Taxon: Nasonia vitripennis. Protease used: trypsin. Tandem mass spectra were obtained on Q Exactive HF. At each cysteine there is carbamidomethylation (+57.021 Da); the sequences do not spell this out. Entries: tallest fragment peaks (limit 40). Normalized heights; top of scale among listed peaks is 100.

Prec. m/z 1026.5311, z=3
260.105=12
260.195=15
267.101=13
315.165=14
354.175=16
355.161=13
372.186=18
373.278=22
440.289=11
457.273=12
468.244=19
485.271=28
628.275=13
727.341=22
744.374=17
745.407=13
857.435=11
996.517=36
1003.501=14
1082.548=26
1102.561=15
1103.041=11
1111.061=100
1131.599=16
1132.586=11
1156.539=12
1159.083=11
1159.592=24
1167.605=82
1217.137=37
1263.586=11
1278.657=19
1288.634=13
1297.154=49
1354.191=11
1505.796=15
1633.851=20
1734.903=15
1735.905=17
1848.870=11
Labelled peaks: 260.20 y2 +LK, 373.28 y3 +L, 1003.50 y8, 1131.60 y9 +K, 1278.66 y10 +F, 1505.80 y12 +NL, 1633.85 y14 +GA, 1734.90 y15 +T, 996.52 y18^2 +GSL, 1082.55 y20^2 +GD, 1111.06 y21^2 +G, 1167.61 y22^2 +I, 1217.14 y23^2 +V, 1297.15 y24^2 +C, 372.19 b4, 485.27 b5 +L, 744.37 b7 +CV, 1102.56 b22^2, 857.44 y7-NH3, 1159.08 y22-NH3^2, 1288.63 y24-NH3^2, 354.18 b4-H2O, 355.16 b4-NH3, 468.24 b5-NH3, 628.28 b6-NH3, 727.34 b7-NH3, 457.27 a5, 260.11 int. CV, 315.17 int. ISN, 1159.59 y22-NH3^2 iso1, 1735.91 y15 iso1
Sequence: GISNLCVIGGDGSLTGANLFKEEWADLLK, good, 90%
Modifications: only the fixed ones; Formula: C136H217N35O44S; Theoretical neutral mass: 3076.5539 Da; Error: +5.7 ppm; Share of listed intensity explained: 88%; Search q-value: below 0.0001; Protein's organism: Nasonia vitripennis